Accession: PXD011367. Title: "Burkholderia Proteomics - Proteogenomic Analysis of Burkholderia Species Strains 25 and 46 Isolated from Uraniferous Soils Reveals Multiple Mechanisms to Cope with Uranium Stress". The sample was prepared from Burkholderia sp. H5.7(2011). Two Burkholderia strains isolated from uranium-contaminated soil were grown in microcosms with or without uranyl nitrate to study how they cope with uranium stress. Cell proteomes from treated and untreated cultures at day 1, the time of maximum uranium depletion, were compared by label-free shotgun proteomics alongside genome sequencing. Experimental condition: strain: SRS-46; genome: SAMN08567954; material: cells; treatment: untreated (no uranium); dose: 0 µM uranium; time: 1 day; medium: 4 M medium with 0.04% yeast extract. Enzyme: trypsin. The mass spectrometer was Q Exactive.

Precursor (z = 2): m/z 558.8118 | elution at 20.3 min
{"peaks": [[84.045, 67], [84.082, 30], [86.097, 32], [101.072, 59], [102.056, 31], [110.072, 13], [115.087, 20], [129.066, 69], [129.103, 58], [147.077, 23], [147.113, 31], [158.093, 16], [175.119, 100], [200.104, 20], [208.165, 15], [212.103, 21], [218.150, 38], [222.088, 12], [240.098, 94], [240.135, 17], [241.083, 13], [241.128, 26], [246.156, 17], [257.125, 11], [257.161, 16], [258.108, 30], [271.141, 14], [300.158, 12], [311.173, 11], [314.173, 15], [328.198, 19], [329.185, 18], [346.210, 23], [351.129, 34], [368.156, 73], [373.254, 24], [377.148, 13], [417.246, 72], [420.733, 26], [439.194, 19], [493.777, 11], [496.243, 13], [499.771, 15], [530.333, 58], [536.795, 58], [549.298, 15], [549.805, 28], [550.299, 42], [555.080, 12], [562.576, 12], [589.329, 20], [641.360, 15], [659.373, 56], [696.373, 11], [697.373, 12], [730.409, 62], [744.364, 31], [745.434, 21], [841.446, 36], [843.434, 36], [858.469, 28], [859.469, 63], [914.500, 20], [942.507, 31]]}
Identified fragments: imm(E-H2O) (84.045), imm(E) (102.056), y1-NH3 (158.093), y1 (175.119), b2-NH3 (241.128), y2-NH3 (257.161), NGV internal (271.141), y3 (373.254), y9-NH3²⁺ (499.771), precursor-H2O²⁺ (549.805), precursor-NH3²⁺ (550.299), y5 (589.329), b7 (744.364), y7 (745.434), y8-H2O (841.446), b8 (843.434), y8 (859.469), b9 (942.507)
First choice: TRNGVSEVVR (secure)
Calculated mass: 1115.6047 Da | Mass error: +3.9 ppm | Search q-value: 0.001 | Residues whose order the peaks leave open: T1-R2, G4-V5, S6-E7